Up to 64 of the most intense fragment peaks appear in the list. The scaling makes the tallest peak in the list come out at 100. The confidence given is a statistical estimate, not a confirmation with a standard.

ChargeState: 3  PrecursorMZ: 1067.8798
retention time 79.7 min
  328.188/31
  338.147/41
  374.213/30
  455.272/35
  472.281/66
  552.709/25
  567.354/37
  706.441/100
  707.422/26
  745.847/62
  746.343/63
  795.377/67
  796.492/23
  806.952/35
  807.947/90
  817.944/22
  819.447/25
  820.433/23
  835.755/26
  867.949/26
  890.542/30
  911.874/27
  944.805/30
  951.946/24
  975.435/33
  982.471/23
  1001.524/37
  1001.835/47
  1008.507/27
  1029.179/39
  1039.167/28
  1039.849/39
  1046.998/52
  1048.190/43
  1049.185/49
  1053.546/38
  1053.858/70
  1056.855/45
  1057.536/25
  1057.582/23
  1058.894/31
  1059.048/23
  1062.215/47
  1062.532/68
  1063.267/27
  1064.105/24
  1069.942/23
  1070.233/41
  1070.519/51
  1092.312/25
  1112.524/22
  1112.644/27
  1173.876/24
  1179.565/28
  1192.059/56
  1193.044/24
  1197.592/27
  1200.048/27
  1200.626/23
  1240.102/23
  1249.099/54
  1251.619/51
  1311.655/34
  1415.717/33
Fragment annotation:
- 706.441: y6
- 890.542: y8
- 806.952: y14++
- 1251.619: y23++
- 472.281: b5
- 745.847: b15++
- 795.377: b16++
- 1192.059: b23++
- 567.354: b6-H2O
- 1062.215: prec-NH3+++
- 328.188: int VLD
- 746.343: b15++ isotope
Top hit: TTGIVLDSGDGVTHDVPIYEGYALPHAILR with a sodium ion in place of a proton (+21.982 Da) (unlocalised) (40%); or another sequence or form (60%)
Neutral mass: 3200.618 Da

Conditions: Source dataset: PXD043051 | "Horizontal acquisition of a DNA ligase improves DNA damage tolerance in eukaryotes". The sample analysed here came from Adineta vaga. Recorded for this sample: material: whole animal soluble protein extract. Proteins were subjected to digestion with trypsin. Note that the instrument was timsTOF Pro.